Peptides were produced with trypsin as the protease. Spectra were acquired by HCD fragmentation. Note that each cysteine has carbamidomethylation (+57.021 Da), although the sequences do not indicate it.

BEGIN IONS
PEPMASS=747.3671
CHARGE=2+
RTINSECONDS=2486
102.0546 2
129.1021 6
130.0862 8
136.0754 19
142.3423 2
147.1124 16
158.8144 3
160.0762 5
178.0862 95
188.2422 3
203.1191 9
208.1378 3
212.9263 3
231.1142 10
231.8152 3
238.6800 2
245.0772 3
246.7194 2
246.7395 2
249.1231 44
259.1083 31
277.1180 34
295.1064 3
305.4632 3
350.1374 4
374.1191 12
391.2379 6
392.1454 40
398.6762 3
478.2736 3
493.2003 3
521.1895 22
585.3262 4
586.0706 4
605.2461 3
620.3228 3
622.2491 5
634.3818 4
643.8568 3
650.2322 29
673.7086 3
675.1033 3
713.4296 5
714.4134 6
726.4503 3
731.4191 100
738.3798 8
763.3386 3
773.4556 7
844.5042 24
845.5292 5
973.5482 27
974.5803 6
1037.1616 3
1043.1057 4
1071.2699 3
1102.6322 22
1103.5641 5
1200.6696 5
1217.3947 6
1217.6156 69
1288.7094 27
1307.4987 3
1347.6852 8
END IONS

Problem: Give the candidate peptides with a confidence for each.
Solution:
1. [+42.0106]-YADEEIPRSPFK - 99%

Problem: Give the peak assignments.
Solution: 102.0546 (imm(E)), 129.1021 (y1-H2O), 130.0862 (y1-NH3), 136.0754 (imm(Y)), 147.1124 (y1), 178.0862 (a1), 245.0772 (internal DE), 249.1231 (a2), 259.1083 (b2-H2O), 277.1180 (b2), 374.1191 (internal DEE), 391.2379 (y3), 392.1454 (b3), 521.1895 (b4), 650.2322 (b5), 731.4191 (y6), 844.5042 (y7), 973.5482 (y8), 1217.6156 (y10)